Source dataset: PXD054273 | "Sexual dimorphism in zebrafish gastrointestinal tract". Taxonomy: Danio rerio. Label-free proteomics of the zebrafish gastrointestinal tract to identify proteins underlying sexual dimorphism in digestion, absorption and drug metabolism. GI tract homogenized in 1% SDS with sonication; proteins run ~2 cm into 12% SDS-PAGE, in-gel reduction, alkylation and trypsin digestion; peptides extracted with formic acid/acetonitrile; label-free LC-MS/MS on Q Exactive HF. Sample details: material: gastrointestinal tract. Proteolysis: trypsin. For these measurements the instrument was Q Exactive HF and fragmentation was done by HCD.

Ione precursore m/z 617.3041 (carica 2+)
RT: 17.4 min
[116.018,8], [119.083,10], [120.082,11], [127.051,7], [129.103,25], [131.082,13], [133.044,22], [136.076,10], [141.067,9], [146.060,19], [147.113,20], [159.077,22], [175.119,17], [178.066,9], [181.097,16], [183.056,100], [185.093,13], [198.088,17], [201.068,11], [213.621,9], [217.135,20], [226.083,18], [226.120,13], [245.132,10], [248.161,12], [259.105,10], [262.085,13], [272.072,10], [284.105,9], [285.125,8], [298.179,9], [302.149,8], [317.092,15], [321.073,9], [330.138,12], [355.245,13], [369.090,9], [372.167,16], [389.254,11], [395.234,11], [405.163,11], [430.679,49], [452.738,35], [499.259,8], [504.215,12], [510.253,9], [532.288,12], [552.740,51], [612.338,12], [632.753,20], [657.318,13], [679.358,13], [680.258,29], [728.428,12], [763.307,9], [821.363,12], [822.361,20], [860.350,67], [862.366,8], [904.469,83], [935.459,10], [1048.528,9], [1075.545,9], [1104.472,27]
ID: ASGNPQFHFTK
Confidence: firm
Chemical formula: C56H80N16O16; Theoretical neutral mass: 1232.5938 Da; Error: -0.1 ppm; Matched intensity: 32%; Cleavages seen: 7 of 10; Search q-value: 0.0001; From protein: Ig mu chain C region membrane-bound form isoform X1 (ighd, A0AC58J2Q5); Residues: 396-406; Neutral mass: 1232.594 Da
Interpreted peaks:
y7	904.469
y7²⁺	452.738
y1-H2O	129.103
b2	159.077
y1	147.113
b8-NH3	822.361
b3-H2O	198.088
internal PQFHF	657.318
a2	131.082
y5	679.358
b8-H2O	821.363
b4	330.138
y2	248.161
y4	532.288
y3	395.234
imm F	120.082
internal SGN	259.105
y9	1075.545
b2-H2O	141.067
a4	302.149